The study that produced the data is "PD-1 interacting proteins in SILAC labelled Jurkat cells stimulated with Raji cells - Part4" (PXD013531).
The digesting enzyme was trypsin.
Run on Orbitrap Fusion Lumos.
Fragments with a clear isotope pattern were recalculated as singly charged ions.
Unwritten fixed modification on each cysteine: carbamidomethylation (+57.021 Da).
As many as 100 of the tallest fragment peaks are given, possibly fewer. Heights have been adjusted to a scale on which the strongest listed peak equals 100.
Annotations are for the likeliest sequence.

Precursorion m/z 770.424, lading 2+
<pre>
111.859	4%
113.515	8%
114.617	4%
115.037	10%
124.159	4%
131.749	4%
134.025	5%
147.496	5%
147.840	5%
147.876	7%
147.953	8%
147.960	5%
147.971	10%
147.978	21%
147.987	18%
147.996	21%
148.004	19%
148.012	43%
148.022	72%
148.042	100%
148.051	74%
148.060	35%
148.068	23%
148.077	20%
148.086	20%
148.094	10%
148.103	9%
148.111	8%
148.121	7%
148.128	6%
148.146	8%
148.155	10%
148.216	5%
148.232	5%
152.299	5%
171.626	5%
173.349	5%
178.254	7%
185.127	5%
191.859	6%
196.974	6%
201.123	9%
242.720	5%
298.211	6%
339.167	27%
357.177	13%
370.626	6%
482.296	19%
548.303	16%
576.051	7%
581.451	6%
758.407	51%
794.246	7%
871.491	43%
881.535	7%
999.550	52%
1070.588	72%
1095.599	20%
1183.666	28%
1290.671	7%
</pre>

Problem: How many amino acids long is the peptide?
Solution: Peptide length = 13 residues.

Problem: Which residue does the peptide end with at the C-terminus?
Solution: R, that is, arginine.

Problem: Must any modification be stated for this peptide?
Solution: Yes: a heavy SILAC label on R13.

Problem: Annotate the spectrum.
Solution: 185.13 is y1 +R(+10) | 482.30 is y4 +PLS | 758.41 is y6 +FE | 871.49 is y7 +I | 999.55 is y8 +Q | 1070.59 is y9 +A | 1183.67 is y10 +L | 357.18 is b3 +EVQ | 339.17 is b3-H2O | 201.12 is a2

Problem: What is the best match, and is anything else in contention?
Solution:
1. EVQLAQIFEPLSR(+10) (99%)

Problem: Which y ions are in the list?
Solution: y1, y4, y6, y7, y8, y9 and y10.

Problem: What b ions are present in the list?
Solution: b3.